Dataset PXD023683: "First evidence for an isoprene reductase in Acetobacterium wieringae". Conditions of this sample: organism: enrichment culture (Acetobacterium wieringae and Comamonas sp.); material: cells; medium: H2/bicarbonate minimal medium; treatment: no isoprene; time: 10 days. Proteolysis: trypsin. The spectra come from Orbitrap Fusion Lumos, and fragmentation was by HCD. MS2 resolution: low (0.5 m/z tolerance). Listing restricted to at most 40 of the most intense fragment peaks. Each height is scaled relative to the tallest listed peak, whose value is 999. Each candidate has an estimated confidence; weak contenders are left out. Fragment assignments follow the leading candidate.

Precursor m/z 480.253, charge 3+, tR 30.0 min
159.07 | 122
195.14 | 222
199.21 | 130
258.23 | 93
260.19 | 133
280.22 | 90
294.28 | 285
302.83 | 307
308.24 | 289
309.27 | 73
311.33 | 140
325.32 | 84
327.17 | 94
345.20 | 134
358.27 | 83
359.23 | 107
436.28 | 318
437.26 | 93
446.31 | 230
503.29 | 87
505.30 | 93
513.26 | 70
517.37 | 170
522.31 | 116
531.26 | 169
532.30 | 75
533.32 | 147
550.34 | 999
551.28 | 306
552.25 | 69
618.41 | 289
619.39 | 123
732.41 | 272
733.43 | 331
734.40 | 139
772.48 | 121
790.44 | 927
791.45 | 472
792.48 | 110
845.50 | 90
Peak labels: 260.19 y2; 446.31 y3; 517.37 y4; 618.41 y5; 733.43 y6; 790.44 y7; 195.14 b2; 308.24 b3; 436.28 b4; 550.34 b5; 325.32 b6^2+; 358.27 y6-18^2+; 772.48 y7-18; 533.32 b5-17; 280.22 a3; 522.31 a5; 159.07 immonium W; 437.26 b4 iso1; 551.28 b5 iso1; 619.39 y5 iso1; 734.40 y6 iso1; 791.45 y7 iso1
Candidates, best first:
- GHIQNVGDTAWIK: 99%
Formula: C64H99N19O19
Stretches of unproven order: G1-H2, I12-K13